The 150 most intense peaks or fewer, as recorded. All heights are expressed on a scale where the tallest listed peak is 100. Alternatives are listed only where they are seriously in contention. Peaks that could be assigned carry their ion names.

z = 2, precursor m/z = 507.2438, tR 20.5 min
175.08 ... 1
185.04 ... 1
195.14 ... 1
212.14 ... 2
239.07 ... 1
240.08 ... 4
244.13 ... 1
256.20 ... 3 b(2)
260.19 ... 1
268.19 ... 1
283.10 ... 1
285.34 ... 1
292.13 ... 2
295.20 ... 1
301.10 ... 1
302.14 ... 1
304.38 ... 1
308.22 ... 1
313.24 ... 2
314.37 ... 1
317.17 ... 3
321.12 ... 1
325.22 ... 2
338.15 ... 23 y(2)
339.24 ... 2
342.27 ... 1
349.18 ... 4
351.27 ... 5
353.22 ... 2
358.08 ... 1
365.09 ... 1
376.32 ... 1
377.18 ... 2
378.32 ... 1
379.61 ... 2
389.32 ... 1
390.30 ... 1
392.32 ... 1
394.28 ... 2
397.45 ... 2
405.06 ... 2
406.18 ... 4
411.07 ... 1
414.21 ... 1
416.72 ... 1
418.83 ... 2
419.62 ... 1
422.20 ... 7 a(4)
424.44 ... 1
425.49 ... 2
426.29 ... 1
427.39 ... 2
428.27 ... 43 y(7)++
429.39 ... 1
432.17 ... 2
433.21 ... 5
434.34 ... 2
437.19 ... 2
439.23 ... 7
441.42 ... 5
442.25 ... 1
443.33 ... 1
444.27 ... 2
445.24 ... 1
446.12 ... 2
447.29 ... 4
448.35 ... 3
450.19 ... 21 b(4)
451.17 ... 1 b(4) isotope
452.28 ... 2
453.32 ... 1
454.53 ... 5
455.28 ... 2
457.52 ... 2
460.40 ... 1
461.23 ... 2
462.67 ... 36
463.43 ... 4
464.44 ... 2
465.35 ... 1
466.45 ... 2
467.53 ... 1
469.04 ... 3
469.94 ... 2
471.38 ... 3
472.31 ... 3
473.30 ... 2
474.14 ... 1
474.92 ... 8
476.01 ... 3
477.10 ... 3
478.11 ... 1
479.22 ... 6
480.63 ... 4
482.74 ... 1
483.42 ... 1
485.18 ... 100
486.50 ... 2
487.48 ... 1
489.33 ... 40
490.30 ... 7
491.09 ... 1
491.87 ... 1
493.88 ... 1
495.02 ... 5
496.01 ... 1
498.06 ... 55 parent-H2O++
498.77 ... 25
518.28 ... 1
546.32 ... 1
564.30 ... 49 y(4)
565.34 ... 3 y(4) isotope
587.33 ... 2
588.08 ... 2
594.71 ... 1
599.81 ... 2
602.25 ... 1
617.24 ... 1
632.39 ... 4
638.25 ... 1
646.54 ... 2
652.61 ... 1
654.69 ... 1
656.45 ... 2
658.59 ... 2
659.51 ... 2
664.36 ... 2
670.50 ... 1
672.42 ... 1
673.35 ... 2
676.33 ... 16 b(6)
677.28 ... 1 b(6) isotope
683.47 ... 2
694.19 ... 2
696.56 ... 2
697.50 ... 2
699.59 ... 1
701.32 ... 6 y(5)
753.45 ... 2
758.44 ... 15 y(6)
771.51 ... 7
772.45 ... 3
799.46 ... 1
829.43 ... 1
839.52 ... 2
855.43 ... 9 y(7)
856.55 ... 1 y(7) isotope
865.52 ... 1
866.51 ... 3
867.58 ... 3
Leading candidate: (cam)-TPGHPEYR [strong, 85%]
Chemical formula: C44H64N14O14
Theoretical neutral mass: 1012.4726 Da
Mass error: +0.4 ppm
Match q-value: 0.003
From protein: Transketolase (tkt, P66962)
Neutral mass: 1012.473 Da

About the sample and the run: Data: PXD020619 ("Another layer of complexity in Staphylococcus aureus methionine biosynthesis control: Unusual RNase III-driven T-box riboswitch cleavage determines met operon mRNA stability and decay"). The sample derives from Staphylococcus aureus subsp. aureus str. Newman. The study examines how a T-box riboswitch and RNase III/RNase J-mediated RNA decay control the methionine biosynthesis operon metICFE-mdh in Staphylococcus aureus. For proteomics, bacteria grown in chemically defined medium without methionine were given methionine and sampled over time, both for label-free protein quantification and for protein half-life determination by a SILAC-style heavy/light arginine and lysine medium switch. Digestion was done with trypsin. The spectra were recorded with CID fragmentation. Fragment m/z values are accurate only to about 0.5.